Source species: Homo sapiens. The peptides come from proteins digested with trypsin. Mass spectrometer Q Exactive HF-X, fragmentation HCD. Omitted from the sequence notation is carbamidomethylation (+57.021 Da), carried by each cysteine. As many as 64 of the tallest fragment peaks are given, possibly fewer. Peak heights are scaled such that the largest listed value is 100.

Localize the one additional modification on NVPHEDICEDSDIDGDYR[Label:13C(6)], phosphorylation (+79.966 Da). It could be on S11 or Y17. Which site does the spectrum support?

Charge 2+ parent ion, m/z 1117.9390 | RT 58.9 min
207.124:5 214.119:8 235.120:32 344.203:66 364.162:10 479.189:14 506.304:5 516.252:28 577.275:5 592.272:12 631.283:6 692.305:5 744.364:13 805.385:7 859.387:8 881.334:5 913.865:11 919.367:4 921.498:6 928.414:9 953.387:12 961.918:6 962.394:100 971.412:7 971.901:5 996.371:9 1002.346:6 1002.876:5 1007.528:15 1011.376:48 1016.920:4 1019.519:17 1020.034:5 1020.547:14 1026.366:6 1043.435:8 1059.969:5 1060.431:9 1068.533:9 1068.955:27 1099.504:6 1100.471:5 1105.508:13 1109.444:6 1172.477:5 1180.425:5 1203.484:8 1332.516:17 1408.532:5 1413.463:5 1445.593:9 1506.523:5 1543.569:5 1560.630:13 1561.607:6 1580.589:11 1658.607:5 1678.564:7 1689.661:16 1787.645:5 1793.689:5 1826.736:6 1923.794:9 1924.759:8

The modification is on S11: NVPHEDICEDS[Phospho]DIDGDYR[Label:13C(6)]. On the basis of y2 at 344.203, y4 at 516.252 and y6 at 744.364, the site that fits is S11, not Y17.

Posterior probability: 0.99
Fragment assignments: [(207.124, "internal PH-28"), (214.119, "b2"), (235.120, "internal PH"), (344.203, "y2"), (364.162, "internal PHE"), (479.189, "internal PHED"), (516.252, "y4"), (577.275, "b5"), (592.272, "internal PHEDI"), (631.283, "y5"), (692.305, "b6"), (744.364, "y6"), (805.385, "b7"), (859.387, "y7"), (913.865, "y15-98^2"), (928.414, "y8-98"), (962.394, "y16-98^2"), (1002.876, "y16-17^2"), (1011.376, "y16^2"), (1043.435, "y9-98"), (1068.955, "precursor-98^2"), (1172.477, "y10-98"), (1332.516, "y11-98"), (1413.463, "y11-17"), (1445.593, "y12-98"), (1543.569, "y12"), (1560.630, "y13-98"), (1658.607, "y13"), (1689.661, "y14-98"), (1787.645, "y14"), (1793.689, "b16-98"), (1826.736, "y15-98"), (1923.794, "y16-98")]